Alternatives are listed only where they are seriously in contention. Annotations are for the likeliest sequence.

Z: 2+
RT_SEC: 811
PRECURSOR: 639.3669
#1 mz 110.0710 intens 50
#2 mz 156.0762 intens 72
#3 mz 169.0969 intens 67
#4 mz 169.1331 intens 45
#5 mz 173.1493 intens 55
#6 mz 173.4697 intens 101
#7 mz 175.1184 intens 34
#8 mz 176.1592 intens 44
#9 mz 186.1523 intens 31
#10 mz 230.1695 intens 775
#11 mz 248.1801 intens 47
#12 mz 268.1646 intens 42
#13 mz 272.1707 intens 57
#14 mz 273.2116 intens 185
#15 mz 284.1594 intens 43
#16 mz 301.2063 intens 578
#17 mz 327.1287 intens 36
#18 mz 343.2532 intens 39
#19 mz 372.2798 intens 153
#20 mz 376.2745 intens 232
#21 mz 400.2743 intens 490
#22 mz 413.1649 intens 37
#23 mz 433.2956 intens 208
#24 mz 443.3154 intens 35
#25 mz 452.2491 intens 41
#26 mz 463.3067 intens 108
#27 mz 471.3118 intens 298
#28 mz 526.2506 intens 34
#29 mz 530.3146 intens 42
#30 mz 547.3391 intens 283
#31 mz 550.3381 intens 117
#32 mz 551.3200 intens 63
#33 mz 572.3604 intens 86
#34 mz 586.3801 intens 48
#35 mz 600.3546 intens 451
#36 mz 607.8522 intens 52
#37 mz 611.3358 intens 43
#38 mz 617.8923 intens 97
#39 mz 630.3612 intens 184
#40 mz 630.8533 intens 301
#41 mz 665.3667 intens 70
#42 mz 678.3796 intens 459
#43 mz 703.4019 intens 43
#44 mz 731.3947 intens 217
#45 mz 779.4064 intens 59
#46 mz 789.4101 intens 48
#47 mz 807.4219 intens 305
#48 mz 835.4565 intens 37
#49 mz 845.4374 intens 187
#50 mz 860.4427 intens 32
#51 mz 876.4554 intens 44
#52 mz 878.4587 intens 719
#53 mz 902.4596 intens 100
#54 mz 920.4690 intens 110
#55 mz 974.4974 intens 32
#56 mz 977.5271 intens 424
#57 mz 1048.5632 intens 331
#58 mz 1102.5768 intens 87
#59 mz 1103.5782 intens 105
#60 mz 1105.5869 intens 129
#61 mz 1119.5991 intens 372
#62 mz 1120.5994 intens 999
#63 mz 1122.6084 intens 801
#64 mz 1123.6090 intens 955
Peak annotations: 376.2745 y1 +K[+229.1629]; 433.2956 y2 +G; 547.3391 y3 +N; 678.3796 y4 +M; 807.4219 y5 +E; 878.4587 y6 +A; 977.5271 y7 +V; 301.2063 b1 +[+229.1629]-A; 400.2743 b2 +V; 471.3118 b3 +A; 600.3546 b4 +E; 731.3947 b5 +M; 845.4374 b6 +N; 902.4596 b7 +G; 530.3146 y3-NH3; 789.4101 y5-H2O; 860.4427 y6-H2O; 273.2116 a1; 372.2798 a2; 443.3154 a3; 572.3604 a4; 703.4019 a5; 630.3612 parent-H2O++; 630.8533 parent-NH3++; 230.1695 cleaved tag
Possible identities: {"[+229.1629]-AVAEMNGK[+229.1629]": "high, 99%"}
Mods: a TMT 6/10/11-plex tag on the N-terminus and a TMT 6/10/11-plex tag on K8
Molecular formula: C49[13C]8H98N12[15N]2O16S
Monoisotopic mass: 1276.7215 Da
Bond coverage: 7 of 7
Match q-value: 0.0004
From protein: RRM domain-containing protein (CTHT_0034440, G0S6C7)
Location: 311-318
Taxon: Chaetomium thermophilum
Neutral mass: 1276.719 Da
Order taken from the database: none

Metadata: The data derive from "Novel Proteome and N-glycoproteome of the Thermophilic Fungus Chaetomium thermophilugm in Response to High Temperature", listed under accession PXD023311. The sample was prepared from Thermochaetoides thermophila. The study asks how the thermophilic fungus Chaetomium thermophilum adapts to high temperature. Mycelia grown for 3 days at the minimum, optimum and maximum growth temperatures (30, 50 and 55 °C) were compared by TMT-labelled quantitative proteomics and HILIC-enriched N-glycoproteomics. Conditions of this sample: strain: CGMCC 3.17990; material: mycelium; medium: CCM medium; time: 3 days growth; temperature: 30, 50 and 55 °C mixed in one TMT set; fraction: 2. Cleavage enzyme: trypsin. The fragmentation method was HCD, and the measurements were made on Q Exactive Plus.